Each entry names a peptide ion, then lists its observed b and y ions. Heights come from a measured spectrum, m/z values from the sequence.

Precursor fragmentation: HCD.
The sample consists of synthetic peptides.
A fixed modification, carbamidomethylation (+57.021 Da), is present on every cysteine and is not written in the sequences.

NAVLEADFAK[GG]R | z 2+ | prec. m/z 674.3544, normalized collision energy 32
- peak 175.119 I=8.0 y1
- peak 186.087 I=38.0 b2
- peak 285.156 I=64.0 b3
- peak 398.240 I=6.0 b4
- peak 417.257 I=4.0 y2
- peak 488.294 I=8.0 y3
- peak 527.282 I=2.0 b5
- peak 532.280 I=3.0 y8++
- peak 581.814 I=2.0 y9++
- peak 617.333 I=1.0 y10++
- peak 635.362 I=24.0 y4
- peak 750.389 I=24.0 y5
- peak 821.426 I=51.0 y6
- peak 950.469 I=71.0 y7
- peak 1063.553 I=100.0 y8
- peak 1162.621 I=17.0 y9

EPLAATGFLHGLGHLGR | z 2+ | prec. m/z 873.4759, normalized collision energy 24
- peak 232.140 I=22.2 y2
- peak 345.224 I=11.1 y3
- peak 411.224 I=22.2 b4
- peak 482.261 I=22.2 b5
- peak 539.305 I=33.3 y5
- peak 583.309 I=22.2 b6
- peak 632.849 I=22.2 y12++
- peak 668.368 I=22.2 y13++
- peak 703.886 I=44.4 y14++
- peak 709.410 I=100.0 y7
- peak 760.428 I=33.3 y15++
- peak 787.398 I=22.2 b8
- peak 808.955 I=88.9 y16++
- peak 846.469 I=88.9 y8
- peak 900.483 I=22.2 b9
- peak 959.553 I=33.3 y9
- peak 1037.542 I=33.3 b10
- peak 1106.622 I=22.2 y10
- peak 1163.643 I=55.6 y11
- peak 1207.647 I=11.1 b12
- peak 1264.691 I=55.6 y12
- peak 1335.728 I=44.4 y13
- peak 1406.765 I=11.1 y14

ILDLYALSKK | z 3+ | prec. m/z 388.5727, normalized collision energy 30
- peak 147.113 I=21.0 y1
- peak 227.175 I=15.0 b2
- peak 275.208 I=23.0 y2
- peak 342.202 I=48.0 b3
- peak 355.216 I=13.0 y6++
- peak 362.240 I=55.0 y3
- peak 411.758 I=9.0 y7++
- peak 455.286 I=7.0 b4
- peak 469.271 I=14.0 y8++
- peak 475.324 I=40.0 y4
- peak 525.813 I=17.0 y9++
- peak 546.361 I=82.0 y5
- peak 709.424 I=100.0 y6
- peak 822.508 I=31.0 y7
- peak 937.535 I=30.0 y8

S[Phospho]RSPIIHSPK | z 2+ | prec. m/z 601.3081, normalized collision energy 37
- peak 147.113 I=29.0 y1
- peak 244.166 I=100.0 y2
- peak 331.198 I=37.0 y3
- peak 436.213 I=4.0 b7++
- peak 468.257 I=7.0 y4
- peak 517.809 I=4.0 y9++
- peak 621.276 I=3.0 b5
- peak 734.360 I=7.0 b6
- peak 791.477 I=9.0 y7
- peak 871.419 I=3.0 b7
- peak 878.509 I=5.0 y8

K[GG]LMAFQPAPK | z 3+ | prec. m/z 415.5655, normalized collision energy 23
- peak 147.113 I=5.0 y1
- peak 206.631 I=15.0 y4++
- peak 244.138 I=2.0 b3++
- peak 244.166 I=39.0 y2
- peak 279.657 I=2.0 b4++
- peak 315.203 I=5.0 y3
- peak 344.195 I=3.0 y6++
- peak 353.191 I=4.0 b5++
- peak 356.229 I=18.0 b2
- peak 379.713 I=2.0 y7++
- peak 412.255 I=100.0 y4
- peak 417.221 I=3.0 b6++
- peak 487.270 I=15.0 b3
- peak 540.314 I=6.0 y5
- peak 558.307 I=46.0 b4
- peak 687.382 I=12.0 y6
- peak 705.375 I=38.0 b5
- peak 758.420 I=14.0 y7
- peak 833.434 I=6.0 b6
- peak 889.460 I=2.0 y8

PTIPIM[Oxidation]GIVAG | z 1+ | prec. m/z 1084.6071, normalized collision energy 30
- peak 199.108 I=13.0 b2
- peak 246.145 I=3.0 y3
- peak 312.192 I=26.0 b3
- peak 409.245 I=30.0 b4
- peak 522.329 I=25.0 b5
- peak 563.286 I=9.0 y6
- peak 669.364 I=13.0 b6
- peak 726.385 I=22.0 b7
- peak 773.423 I=100.0 y8
- peak 839.470 I=28.0 b8
- peak 886.507 I=13.0 y9
- peak 938.538 I=21.0 b9
- peak 1009.575 I=7.0 b10

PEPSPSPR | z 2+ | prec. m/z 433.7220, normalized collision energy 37
- peak 175.119 I=11.0 y1
- peak 227.103 I=18.0 b2
- peak 228.632 I=9.0 y4++
- peak 272.172 I=9.0 y2
- peak 320.674 I=5.0 y6++
- peak 359.204 I=4.0 y3
- peak 456.257 I=40.0 y4
- peak 543.289 I=19.0 y5
- peak 640.341 I=100.0 y6
- peak 769.384 I=7.0 y7

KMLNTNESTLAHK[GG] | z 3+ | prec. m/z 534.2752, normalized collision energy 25
- peak 260.143 I=5.0 b2
- peak 261.156 I=13.0 y1
- peak 291.672 I=9.0 y4++
- peak 342.195 I=14.0 y5++
- peak 351.684 I=16.0 b6++
- peak 373.227 I=26.0 b3
- peak 385.711 I=16.0 y6++
- peak 398.215 I=26.0 y2
- peak 416.205 I=45.0 b7++
- peak 450.233 I=7.0 y7++
- peak 459.721 I=7.0 b8++
- peak 469.252 I=58.0 y3
- peak 487.270 I=10.0 b4
- peak 557.778 I=9.0 y9++
- peak 582.336 I=83.0 y4
- peak 588.317 I=24.0 b5
- peak 614.799 I=8.0 y10++
- peak 671.341 I=15.0 y11++
- peak 683.383 I=98.0 y5
- peak 702.360 I=55.0 b6
- peak 736.862 I=12.0 y12++
- peak 770.416 I=100.0 y6
- peak 831.403 I=58.0 b7
- peak 899.458 I=25.0 y7
- peak 918.435 I=18.0 b8
- peak 1019.483 I=18.0 b9

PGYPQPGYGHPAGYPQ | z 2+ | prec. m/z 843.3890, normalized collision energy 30
- peak 147.076 I=10.0 y1
- peak 155.081 I=7.0 b2
- peak 244.129 I=100.0 y2
- peak 318.145 I=9.0 b3
- peak 407.193 I=5.0 y3
- peak 415.198 I=2.0 b4
- peak 527.741 I=7.0 b10++
- peak 543.256 I=10.0 b5
- peak 572.265 I=1.0 y11++
- peak 576.267 I=2.0 b11++
- peak 611.786 I=5.0 b12++
- peak 632.304 I=16.0 y6
- peak 640.296 I=21.0 b13++
- peak 684.820 I=3.0 y13++
- peak 697.330 I=2.0 b7
- peak 721.828 I=12.0 b14++
- peak 769.363 I=2.0 y7
- peak 770.354 I=2.0 b15++
- peak 826.384 I=4.0 y8
- peak 860.394 I=2.0 b8
- peak 917.415 I=2.0 b9
- peak 1046.469 I=1.0 y10
- peak 1054.474 I=20.0 b10
- peak 1143.522 I=21.0 y11
- peak 1222.564 I=3.0 b12
- peak 1279.585 I=6.0 b13
- peak 1368.633 I=4.0 y13
- peak 1442.649 I=13.0 b14

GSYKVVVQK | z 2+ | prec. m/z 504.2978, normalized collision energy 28
- peak 145.061 I=11.0 b2
- peak 147.113 I=83.0 y1
- peak 275.171 I=29.0 y2
- peak 350.739 I=19.0 y6++
- peak 374.240 I=28.0 y3
- peak 432.271 I=58.0 y7++
- peak 436.219 I=7.0 b4
- peak 473.308 I=45.0 y4
- peak 475.787 I=30.0 y8++
- peak 535.287 I=45.0 b5
- peak 572.377 I=100.0 y5
- peak 634.356 I=79.0 b6
- peak 700.472 I=63.0 y6
- peak 733.424 I=93.0 b7
- peak 861.483 I=34.0 b8
- peak 863.535 I=26.0 y7

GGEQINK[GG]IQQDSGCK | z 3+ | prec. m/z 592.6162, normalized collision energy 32
- peak 115.050 I=31.0 b2
- peak 147.113 I=17.0 y1
- peak 244.093 I=39.0 b3
- peak 307.143 I=19.0 y2
- peak 364.165 I=33.0 y3
- peak 372.151 I=42.0 b4
- peak 411.674 I=6.0 y7++
- peak 421.212 I=7.0 b7++
- peak 451.197 I=75.0 y4
- peak 468.216 I=13.0 y8++
- peak 485.235 I=19.0 b5
- peak 566.224 I=78.0 y5
- peak 589.285 I=25.0 y9++
- peak 599.278 I=10.0 b6
- peak 646.307 I=26.0 y10++
- peak 694.282 I=79.0 y6
- peak 702.849 I=12.0 y11++
- peak 822.341 I=100.0 y7
- peak 831.399 I=3.0 y13++
- peak 841.416 I=44.0 b7
- peak 935.425 I=54.0 y8
- peak 954.500 I=11.0 b8
- peak 1082.559 I=3.0 b9
- peak 1177.563 I=6.0 y9
- peak 1291.606 I=3.0 y10

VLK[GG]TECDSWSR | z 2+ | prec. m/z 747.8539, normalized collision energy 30
- peak 175.119 I=4.0 y1
- peak 213.160 I=7.0 b2
- peak 262.151 I=8.0 y2
- peak 448.230 I=4.0 y3
- peak 455.298 I=30.0 b3
- peak 535.262 I=15.0 y4
- peak 556.345 I=3.0 b4
- peak 641.778 I=49.0 y9++
- peak 650.289 I=8.0 y5
- peak 660.798 I=1.0 b10++
- peak 685.388 I=1.0 b5
- peak 698.320 I=19.0 y10++
- peak 810.320 I=19.0 y6
- peak 845.419 I=1.0 b6
- peak 939.362 I=34.0 y7
- peak 960.445 I=1.0 b7
- peak 1040.410 I=100.0 y8
- peak 1282.548 I=26.0 y9
- peak 1395.632 I=1.0 y10

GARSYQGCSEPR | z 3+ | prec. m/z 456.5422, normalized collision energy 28
- peak 129.066 I=5.0 b2
- peak 175.119 I=7.0 y1
- peak 244.627 I=2.0 y4++
- peak 268.135 I=7.0 b5++
- peak 272.172 I=67.0 y2
- peak 285.167 I=4.0 b3
- peak 324.642 I=13.0 y5++
- peak 332.164 I=8.0 b6++
- peak 353.153 I=3.0 y6++
- peak 360.675 I=27.0 b7++
- peak 372.199 I=5.0 b4
- peak 401.214 I=14.0 y3
- peak 417.182 I=1.0 y7++
- peak 440.690 I=3.0 b8++
- peak 488.246 I=100.0 y4
- peak 535.262 I=30.0 b5
- peak 620.280 I=4.0 y10++
- peak 648.277 I=35.0 y5
- peak 663.321 I=25.0 b6
- peak 705.298 I=85.0 y6
- peak 720.342 I=25.0 b7
- peak 833.357 I=2.0 y7
- peak 880.373 I=3.0 b8